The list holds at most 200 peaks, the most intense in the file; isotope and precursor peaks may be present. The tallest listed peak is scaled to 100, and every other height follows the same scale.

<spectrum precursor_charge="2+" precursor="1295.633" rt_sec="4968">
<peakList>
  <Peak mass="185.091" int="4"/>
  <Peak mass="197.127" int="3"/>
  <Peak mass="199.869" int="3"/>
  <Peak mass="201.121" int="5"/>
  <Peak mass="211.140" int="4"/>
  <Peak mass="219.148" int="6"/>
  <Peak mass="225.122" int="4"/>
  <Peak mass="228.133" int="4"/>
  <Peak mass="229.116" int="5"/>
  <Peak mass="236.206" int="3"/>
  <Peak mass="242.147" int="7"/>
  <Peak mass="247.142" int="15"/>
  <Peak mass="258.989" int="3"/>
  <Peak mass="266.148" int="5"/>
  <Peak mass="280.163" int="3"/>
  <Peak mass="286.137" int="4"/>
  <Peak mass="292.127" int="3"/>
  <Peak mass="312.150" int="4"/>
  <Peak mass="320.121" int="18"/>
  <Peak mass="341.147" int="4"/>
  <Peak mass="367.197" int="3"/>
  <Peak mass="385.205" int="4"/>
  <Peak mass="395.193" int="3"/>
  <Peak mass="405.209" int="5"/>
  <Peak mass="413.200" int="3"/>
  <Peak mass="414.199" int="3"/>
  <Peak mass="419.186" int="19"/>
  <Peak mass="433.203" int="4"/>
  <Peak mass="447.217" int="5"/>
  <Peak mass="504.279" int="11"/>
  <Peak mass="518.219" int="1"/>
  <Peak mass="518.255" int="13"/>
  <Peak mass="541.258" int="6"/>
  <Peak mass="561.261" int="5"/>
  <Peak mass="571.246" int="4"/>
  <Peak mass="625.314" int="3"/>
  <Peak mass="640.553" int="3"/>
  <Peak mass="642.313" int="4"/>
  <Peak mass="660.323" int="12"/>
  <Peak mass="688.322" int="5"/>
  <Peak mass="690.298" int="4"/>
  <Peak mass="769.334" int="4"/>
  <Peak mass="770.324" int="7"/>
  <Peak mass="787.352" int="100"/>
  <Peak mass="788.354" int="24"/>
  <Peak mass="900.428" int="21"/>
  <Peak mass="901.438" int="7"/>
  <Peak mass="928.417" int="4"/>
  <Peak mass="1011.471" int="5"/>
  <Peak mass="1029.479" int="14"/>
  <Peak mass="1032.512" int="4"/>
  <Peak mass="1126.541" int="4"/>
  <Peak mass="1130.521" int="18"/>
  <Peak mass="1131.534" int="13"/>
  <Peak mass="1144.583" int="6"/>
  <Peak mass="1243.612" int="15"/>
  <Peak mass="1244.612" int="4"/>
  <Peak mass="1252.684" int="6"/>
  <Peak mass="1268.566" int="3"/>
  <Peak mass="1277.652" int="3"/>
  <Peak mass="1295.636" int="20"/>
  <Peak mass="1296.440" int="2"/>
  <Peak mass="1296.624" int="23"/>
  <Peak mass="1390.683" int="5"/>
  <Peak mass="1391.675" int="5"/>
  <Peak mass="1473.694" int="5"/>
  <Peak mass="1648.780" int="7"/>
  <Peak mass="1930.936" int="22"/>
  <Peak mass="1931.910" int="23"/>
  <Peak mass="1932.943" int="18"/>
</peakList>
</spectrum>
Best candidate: VFGDIQPSVEQFLTELPGDANGEK, probability 99%
Calculated monoisotopic mass: 2589.2599 Da
Share of listed intensity explained: 66%
Species: Phaeodactylum tricornutum
Neutral mass: 2589.251 Da
Matched peaks: 185.091 PS internal; 201.121 DI-CO internal; 211.140 LP internal; 219.148 a2; 229.116 DI internal; 242.147 IQ internal; 247.142 b2; 286.137 GDI internal; 320.121 FGD internal; 413.200 PSVE internal; 419.186 b4; 433.203 FGDI internal; 447.217 y4; 518.255 y5; 541.258 PSVEQ internal; 642.313 b6-H2O; 660.323 b6; 688.322 PSVEQF internal; 690.298 y7; 769.334 y8-H2O; 770.324 y8-NH3; 787.352 y8; 788.354 y8 isotope; 900.428 y9; 901.438 y9 isotope; 1011.471 y10-H2O; 1029.479 y10; 1130.521 y11; 1131.534 y11 isotope; 1243.612 y12; 1244.612 y12 isotope; 1390.683 y13; 1391.675 y13 isotope; 1930.936 y18

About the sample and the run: The sample was taken from Phaeodactylum tricornutum. The sample: material: cells. The digest was prepared with trypsin. Note that the instrument was Q Exactive Plus.